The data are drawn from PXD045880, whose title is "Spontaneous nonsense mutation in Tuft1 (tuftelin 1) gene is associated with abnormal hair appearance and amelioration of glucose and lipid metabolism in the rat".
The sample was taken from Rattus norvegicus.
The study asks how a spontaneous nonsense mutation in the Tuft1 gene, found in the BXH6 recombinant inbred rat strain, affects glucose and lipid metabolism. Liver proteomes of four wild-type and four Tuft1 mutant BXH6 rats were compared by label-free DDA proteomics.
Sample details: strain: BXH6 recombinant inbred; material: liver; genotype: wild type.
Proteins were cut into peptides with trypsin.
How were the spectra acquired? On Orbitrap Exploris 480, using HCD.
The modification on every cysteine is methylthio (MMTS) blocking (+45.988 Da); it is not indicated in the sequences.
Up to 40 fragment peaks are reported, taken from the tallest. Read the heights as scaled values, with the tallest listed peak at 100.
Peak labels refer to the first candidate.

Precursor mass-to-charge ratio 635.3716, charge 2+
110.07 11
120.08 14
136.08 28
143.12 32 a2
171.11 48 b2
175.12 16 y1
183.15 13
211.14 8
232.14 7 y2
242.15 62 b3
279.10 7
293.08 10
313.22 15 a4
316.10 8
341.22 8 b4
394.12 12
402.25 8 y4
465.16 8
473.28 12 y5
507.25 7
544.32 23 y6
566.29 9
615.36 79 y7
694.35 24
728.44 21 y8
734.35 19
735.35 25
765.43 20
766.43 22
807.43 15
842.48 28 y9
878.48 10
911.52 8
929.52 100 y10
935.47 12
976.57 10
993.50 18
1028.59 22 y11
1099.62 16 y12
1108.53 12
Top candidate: VAAVSNIAAAAVGR
Chance of being right: 0.99
Also possible: none found
Mods: none
Molecular formula: C54H96N18O17
Precursor error: +6.7 ppm
Intensity explained: 60%
Bonds covered: 11 of 13
Looks chimeric with: YDDAIQLYDR, charge 2, m/z 636.30; its peaks: b2 279.10, b3 394.12, b4 465.16, y4 566.29, y5 694.35, y6 807.43, y7 878.48, y8 993.50, y9 1108.53